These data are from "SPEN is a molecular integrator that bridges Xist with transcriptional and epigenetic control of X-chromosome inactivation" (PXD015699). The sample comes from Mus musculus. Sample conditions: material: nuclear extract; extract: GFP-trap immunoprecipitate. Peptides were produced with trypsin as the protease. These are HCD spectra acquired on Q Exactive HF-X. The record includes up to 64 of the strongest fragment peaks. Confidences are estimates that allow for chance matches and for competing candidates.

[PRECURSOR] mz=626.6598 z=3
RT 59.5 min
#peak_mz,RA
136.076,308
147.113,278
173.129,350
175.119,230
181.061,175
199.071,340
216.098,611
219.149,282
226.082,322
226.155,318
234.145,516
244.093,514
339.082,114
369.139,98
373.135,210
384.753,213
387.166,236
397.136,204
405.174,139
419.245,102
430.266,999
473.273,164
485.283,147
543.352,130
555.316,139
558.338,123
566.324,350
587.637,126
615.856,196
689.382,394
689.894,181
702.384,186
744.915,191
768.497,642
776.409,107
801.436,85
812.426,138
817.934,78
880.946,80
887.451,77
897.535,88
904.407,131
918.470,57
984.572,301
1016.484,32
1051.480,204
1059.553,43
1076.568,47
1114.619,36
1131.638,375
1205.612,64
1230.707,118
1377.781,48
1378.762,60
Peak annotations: 147.113 y(1) +K, 234.145 y(2) +S, 430.266 y(4) +PV, 543.352 y(5) +I, 768.497 y(7) +PK, 384.753 y(7)²⁺, 897.535 y(8) +E, 984.572 y(9) +S, 1131.638 y(10) +F, 566.324 y(10)²⁺, 1230.707 y(11) +V, 615.856 y(11)²⁺, 1377.781 y(12) +F, 817.934 y(14)²⁺ +EQ, 244.093 b(2) +NE, 373.135 b(3) +E, 1114.619 y(10)-NH3, 744.915 y(13)-NH3²⁺, 226.082 b(2)-H2O, 216.098 a(2), 226.155 internal PK, 387.166 internal EQF-H2O, 405.174 internal EQF
Possible sequences: {"NEEQFVFSEPKIPVSK": 0.99}
Mods: none; Elemental formula: C86H132N20O27; Monoisotopic mass: 1876.9571 Da; Share of listed intensity explained: 59%; Protein: Maternal embryonic leucine zipper kinase (Melk, Q61846); Location: 427-442; Species: Mus musculus; Precursor neutral mass: 1876.958 Da; Order not fixed by the main ion series: N1-E2, P10-K11, P13-V14